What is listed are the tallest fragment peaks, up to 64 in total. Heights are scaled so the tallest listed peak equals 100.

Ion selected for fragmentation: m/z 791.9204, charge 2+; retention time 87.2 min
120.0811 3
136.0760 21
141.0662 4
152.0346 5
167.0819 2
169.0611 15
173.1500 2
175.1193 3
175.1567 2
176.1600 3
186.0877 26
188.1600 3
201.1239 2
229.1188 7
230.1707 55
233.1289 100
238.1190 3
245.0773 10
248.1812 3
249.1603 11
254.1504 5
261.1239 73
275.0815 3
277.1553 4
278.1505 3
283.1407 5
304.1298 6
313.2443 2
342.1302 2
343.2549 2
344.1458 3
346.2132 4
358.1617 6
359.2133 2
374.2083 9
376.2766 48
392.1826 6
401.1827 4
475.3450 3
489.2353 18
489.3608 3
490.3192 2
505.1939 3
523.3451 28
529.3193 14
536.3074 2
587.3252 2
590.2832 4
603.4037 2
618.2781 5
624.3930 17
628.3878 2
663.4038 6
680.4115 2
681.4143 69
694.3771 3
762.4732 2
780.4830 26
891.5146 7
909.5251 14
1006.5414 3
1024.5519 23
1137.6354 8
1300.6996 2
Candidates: {"GQPYIDEVGTFK(+229.16)": "99%"}
Molecular formula: C70[13C]4H112N15[15N]O22; Calculated monoisotopic mass: 1581.8242 Da; Explained intensity: 86%; Backbone bonds with an ion: 10 of 11; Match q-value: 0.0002; Protein match: Myelin protein P0 (Mpz, A0A5F8MPM4); Protein positions: 85-96; Protein's organism: Mus musculus; Observed mass: 1581.826 Da; Order not shown by the fragments: G1-Q2
Assignments:
120.0811 3 Imm-F
136.0760 21 Imm-Y
141.0662 4 unassigned
152.0346 5 unassigned
167.0819 2 unassigned
169.0611 15 b(2)-NH3
173.1500 2 unassigned
175.1193 3 unassigned
175.1567 2 unassigned
176.1600 3 unassigned
186.0877 26 b(2)
188.1600 3 unassigned
201.1239 2 internal ID-CO
229.1188 7 internal ID
230.1707 55 intact tag
233.1289 100 internal PY-CO
238.1190 3 unassigned
245.0773 10 internal DE
248.1812 3 unassigned
249.1603 11 internal YI-CO
254.1504 5 unassigned
261.1239 73 internal PY
275.0815 3 unassigned
277.1553 4 internal YI
278.1505 3 unassigned
283.1407 5 b(3)
304.1298 6 unassigned
313.2443 2 unassigned
342.1302 2 unassigned
343.2549 2 unassigned
344.1458 3 internal DEV
346.2132 4 unassigned
358.1617 6 internal IDE
359.2133 2 unassigned
374.2083 9 internal PYI
376.2766 48 y(1)
392.1826 6 internal YID
401.1827 4 unassigned
475.3450 3 unassigned
489.2353 18 internal PYID
489.3608 3 unassigned
490.3192 2 unassigned
505.1939 3 unassigned
523.3451 28 y(2)
529.3193 14 unassigned
536.3074 2 unassigned
587.3252 2 unassigned
590.2832 4 unassigned
603.4037 2 unassigned
618.2781 5 internal PYIDE
624.3930 17 y(3)
628.3878 2 unassigned
663.4038 6 y(4)-H2O
680.4115 2 unassigned
681.4143 69 y(4)
694.3771 3 unassigned
762.4732 2 y(5)-H2O
780.4830 26 y(5)
891.5146 7 y(6)-H2O
909.5251 14 y(6)
1006.5414 3 y(7)-H2O
1024.5519 23 y(7)
1137.6354 8 y(8)
1300.6996 2 y(9)

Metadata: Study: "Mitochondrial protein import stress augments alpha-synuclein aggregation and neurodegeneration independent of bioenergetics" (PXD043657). Species sampled: Mus musculus. Experimental condition: material: spinal cord, Triton X-100 insoluble fraction; extract: 0.5% Triton X-100 insoluble fraction. The digest was prepared with trypsin. The spectra were recorded on Orbitrap Fusion Lumos.